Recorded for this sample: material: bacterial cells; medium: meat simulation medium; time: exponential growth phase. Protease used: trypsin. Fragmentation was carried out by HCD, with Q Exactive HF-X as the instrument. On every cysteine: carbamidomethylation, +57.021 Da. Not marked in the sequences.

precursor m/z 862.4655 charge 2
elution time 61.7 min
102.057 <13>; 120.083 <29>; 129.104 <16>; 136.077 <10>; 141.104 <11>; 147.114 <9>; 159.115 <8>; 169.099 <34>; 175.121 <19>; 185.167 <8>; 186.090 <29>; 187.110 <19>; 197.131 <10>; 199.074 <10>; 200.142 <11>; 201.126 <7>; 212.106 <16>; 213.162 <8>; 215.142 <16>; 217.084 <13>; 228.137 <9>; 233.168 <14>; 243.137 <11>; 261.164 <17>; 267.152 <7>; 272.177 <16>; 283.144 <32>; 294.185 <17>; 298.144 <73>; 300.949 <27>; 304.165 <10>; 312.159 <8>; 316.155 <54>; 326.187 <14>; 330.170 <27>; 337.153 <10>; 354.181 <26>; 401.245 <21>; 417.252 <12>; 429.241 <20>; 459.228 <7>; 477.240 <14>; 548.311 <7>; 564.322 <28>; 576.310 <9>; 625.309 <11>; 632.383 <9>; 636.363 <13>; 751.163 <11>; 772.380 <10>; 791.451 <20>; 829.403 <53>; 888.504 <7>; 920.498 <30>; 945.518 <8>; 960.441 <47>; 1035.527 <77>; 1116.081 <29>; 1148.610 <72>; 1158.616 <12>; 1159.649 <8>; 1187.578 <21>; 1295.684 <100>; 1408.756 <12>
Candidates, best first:
- VSEIFLDENIFLER (99%)
Mods: none; Mass error: +19.5 ppm; Explained intensity: 61%; Bond coverage: 11 of 13; Protein: Uncharacterized protein (CNY62_09890, A0A291KI06); Residues: 8-21; Species: Brochothrix thermosphacta; Observed mass: 1722.916 Da; Residues whose order the peaks leave open: V1-S2, N9-I10
Interpreted peaks:
  102.057 Imm-E
  120.083 Imm-F
  159.115 a2
  169.099 b2-H2O
  175.121 y1
  187.110 b2
  199.074 internal SE-H2O
  200.142 internal NI-CO
  215.142 internal EI-CO
  217.084 internal SE
  228.137 internal NI
  233.168 internal IF-CO
  243.137 internal EI
  261.164 internal IF
  298.144 b3-H2O
  304.165 y2
  312.159 internal SEI-H2O
  316.155 b3
  330.170 internal SEI
  401.245 a4
  417.252 y3
  429.241 b4
  477.240 internal SEIF
  564.322 y4
  576.310 b5
  791.451 y6
  920.498 y7
  1035.527 y8
  1148.610 y9
  1295.684 y10
  1408.756 y11